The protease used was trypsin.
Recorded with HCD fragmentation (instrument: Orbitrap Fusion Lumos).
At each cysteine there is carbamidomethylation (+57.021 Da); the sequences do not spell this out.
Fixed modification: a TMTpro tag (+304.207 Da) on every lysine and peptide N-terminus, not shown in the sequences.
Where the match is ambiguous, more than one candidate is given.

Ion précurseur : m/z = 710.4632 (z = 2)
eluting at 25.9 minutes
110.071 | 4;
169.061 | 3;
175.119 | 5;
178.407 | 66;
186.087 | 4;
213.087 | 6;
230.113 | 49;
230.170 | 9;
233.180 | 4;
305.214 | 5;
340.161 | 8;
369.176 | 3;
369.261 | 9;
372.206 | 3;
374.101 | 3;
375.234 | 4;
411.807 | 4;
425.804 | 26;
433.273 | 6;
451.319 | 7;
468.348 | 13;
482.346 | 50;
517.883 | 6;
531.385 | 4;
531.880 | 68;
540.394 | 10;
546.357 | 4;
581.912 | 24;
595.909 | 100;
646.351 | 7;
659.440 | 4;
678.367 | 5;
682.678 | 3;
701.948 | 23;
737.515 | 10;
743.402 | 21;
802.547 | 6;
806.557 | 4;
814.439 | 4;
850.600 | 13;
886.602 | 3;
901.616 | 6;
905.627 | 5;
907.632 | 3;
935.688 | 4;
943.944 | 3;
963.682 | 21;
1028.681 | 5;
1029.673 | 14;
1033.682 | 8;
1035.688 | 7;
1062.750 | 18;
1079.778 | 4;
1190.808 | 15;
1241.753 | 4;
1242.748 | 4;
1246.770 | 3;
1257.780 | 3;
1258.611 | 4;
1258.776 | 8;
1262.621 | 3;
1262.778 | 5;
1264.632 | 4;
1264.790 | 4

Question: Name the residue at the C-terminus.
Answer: Asparagine (N).

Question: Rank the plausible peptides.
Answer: {"KLIVQPN": 0.95}

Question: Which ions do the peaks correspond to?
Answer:
595.909,b(5)++
531.880,b(4)++
230.113,y(2)
701.948,precursor-NH3++
963.682,b(3)
1062.750,b(4)
1190.808,b(5)
850.600,b(2)
737.515,b(1)
340.161,y(3)-H2O
213.087,y(2)-NH3
305.214,whole tag
935.688,a(3)

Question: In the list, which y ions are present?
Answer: y2.